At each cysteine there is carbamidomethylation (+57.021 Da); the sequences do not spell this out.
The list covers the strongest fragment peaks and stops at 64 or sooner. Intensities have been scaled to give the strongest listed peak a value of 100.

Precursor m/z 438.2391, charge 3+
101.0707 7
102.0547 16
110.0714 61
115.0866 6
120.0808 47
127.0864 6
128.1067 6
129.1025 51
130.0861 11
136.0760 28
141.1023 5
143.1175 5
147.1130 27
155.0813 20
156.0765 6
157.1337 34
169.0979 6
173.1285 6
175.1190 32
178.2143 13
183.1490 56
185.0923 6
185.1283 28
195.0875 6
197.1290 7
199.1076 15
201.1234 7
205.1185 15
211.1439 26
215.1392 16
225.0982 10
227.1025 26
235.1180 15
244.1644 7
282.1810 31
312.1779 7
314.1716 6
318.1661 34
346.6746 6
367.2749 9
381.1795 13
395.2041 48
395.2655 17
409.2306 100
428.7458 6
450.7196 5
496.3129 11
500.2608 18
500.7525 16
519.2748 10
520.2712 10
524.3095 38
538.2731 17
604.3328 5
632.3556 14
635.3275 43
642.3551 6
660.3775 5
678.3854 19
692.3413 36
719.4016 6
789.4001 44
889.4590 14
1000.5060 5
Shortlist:
* PIALEPGPEPHR (confidence 99%)
Modified residues: none | Molecular formula: C59H93N17O17 | Calculated mass: 1311.6935 Da | Matched intensity: 68% | Cleavages seen: 10 of 11 | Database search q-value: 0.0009 | Precursor neutral mass: 1311.695 Da | Specificity: one end was not made by the enzyme
Peaks accounted for: 409.2306: y3 | 110.0714: Imm-H | 183.1490: a2 | 395.2041: y7++ | 789.4001: y7 | 635.3275: y5 | 524.3095: b5 | 692.3413: y6 | 318.1661: y5++ | 157.1337: internal IA-CO | 175.1190: y1 | 282.1810: b3 | 185.1283: internal IA | 211.1439: b2 | 227.1025: internal EP | 155.0813: internal PG | 678.3854: b7 | 538.2731: y4 | 395.2655: b4 | 102.0547: Imm-E | 205.1185: y3++ | 235.1180: internal PH | 199.1076: internal EP-CO | 381.1795: internal EPGP | 496.3129: a5 | 367.2749: a4 | 312.1779: y2 | 127.0864: internal PG-CO | 314.1716: internal ALE | 346.6746: y6++ | 450.7196: y8-H2O++ | 660.3775: b7-H2O

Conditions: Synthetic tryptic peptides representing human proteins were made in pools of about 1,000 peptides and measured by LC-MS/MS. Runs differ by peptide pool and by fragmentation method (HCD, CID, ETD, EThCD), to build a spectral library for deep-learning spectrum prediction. The sample: run type: standard; material: synthetic tryptic peptide pool. How were the spectra acquired? On Orbitrap Fusion ETD, using HCD. No biological sample was used; the peptides were synthesised.